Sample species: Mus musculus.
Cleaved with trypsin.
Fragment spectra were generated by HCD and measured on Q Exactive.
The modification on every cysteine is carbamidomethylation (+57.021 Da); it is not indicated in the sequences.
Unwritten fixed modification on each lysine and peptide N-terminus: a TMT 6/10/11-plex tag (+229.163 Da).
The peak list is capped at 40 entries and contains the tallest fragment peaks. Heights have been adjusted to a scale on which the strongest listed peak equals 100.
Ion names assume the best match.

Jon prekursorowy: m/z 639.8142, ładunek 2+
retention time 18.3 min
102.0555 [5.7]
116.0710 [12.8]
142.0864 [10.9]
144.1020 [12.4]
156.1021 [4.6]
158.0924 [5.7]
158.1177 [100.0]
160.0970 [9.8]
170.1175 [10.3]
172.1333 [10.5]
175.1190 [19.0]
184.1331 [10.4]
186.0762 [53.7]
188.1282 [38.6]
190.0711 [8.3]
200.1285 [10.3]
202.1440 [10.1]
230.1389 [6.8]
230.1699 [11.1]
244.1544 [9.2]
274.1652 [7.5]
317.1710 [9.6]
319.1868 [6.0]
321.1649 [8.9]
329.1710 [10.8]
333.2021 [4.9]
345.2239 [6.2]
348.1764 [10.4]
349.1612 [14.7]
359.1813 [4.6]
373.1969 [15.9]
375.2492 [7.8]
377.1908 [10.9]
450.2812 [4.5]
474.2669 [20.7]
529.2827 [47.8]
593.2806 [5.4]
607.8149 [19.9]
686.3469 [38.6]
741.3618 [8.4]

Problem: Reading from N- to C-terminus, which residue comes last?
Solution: Arginine, symbol R.

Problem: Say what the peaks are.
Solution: 102.0555 is imm E; 158.0924 is y1-NH3; 175.1190 is y1; 230.1699 is tag ion; 345.2239 is y3; 474.2669 is y4; 529.2827 is b3-CH4SO; 593.2806 is b3; 607.8149 is precursor-CH4SO++; 686.3469 is y6; 741.3618 is b5-CH4SO

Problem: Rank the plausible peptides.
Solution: M(ox)TDPDEVAR
Confidence: 99%

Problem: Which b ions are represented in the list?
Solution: b3.

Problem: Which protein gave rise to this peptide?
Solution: Friend leukemia integration 1 transcription factor (Fli1, P26323), residues 311 to 319 (not unique: other genes encoding it, 1).

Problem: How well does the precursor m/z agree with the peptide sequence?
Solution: Calculation gives m/z 639.8135, hence an error of +1.1 ppm.